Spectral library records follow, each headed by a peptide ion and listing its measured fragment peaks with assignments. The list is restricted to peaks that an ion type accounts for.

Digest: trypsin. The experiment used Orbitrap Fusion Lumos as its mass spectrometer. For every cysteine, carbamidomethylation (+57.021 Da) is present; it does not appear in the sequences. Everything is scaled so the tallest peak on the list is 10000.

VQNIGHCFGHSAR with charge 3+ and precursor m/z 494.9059
* m/z 110.071: 2144 "immonium H"
* m/z 175.118: 1137 "y1"
* m/z 195.087: 1173 "int(GH)"
* m/z 200.140: 1921 "a2"
* m/z 211.107: 1424 "b2-NH3"
* m/z 228.134: 2875 "b2"
* m/z 243.107: 737 "int(QN)"
* m/z 333.187: 1122 "y3"
* m/z 342.176: 603 "b3"
* m/z 417.687: 665 "y7^2"
* m/z 470.247: 1009 "y4"
* m/z 527.273: 3205 "y5"
* m/z 619.782: 987 "y11-NH3^2"
* m/z 628.285: 2684 "y11^2"
* m/z 674.334: 2199 "y6"
* m/z 834.362: 6023 "y7"
* m/z 971.422: 3364 "y8"
* m/z 1028.445: 10000 "y9"
* m/z 1141.521: 2496 "y10"
* m/z 1365.610: 2368 "y12-H2O"
* m/z 1366.609: 6095 "y12-NH3"
Probability: 99%